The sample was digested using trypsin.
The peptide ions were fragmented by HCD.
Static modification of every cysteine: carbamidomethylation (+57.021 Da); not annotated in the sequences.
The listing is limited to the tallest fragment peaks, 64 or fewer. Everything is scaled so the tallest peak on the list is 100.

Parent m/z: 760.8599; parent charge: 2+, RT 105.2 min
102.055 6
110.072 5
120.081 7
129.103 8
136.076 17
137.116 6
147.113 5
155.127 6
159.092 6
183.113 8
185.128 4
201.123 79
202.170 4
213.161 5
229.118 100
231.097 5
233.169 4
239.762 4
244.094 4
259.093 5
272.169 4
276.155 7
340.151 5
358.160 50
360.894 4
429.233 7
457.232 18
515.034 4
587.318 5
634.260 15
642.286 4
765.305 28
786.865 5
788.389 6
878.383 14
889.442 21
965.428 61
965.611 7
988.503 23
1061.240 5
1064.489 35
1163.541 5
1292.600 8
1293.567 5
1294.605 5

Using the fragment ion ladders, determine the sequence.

Taking the precursor at m/z 760.8599 with its charge of 2+, we get a neutral mass of 1519.705 Da.

y series, C-terminal residue first, counted from water plus a proton (19.018):
y1 147.113: +128.095 = K
y2 276.155: +129.042 = E
y 634.260: +358.105 = a gap, left open
y 765.305: +131.045 = M
y 878.383: +113.078 = L/I
y 965.428: +87.045 = S
y 1064.489: +99.061 = V
y 1163.541: +99.052 = V
y 1292.600: +129.059 = E
Mass difference, last y ion to MH+: 228.11 = perhaps D + L/I, or E + V, or M + P (order unknown)

b ions: N-terminus first, starting mass one proton (1.007):
b2 229.118: +228.111 = perhaps D + L/I, or E + V, or M + P (order unknown)
b3 358.160: +129.042 = E
b4 457.232: +99.072 = V

Result: {228.111}EVVSLM{358.105}EK, incomplete where a mass is shown. Leu and Ile weigh the same, so both are written L.

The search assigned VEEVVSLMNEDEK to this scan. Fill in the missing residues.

228.111: VE, 228.111 by calculation
358.105: NED, 358.112 by calculation
Peptide mass: 1519.708 Da (calculated).

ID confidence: confident, 99%
Interpreted peaks: y1 at 147.113, y2 at 276.155, y5 at 634.260, y6 at 765.305, y7 at 878.383, y8 at 965.428, y9 at 1064.489, y10 at 1163.541, y11 at 1292.600, b2 at 229.118, b3 at 358.160, b4 at 457.232, y1-H2O at 129.103, b3-H2O at 340.151, a2 at 201.123, a4 at 429.233, internal EE-CO at 231.097, internal NE at 244.094, internal EE at 259.093, E immonium at 102.055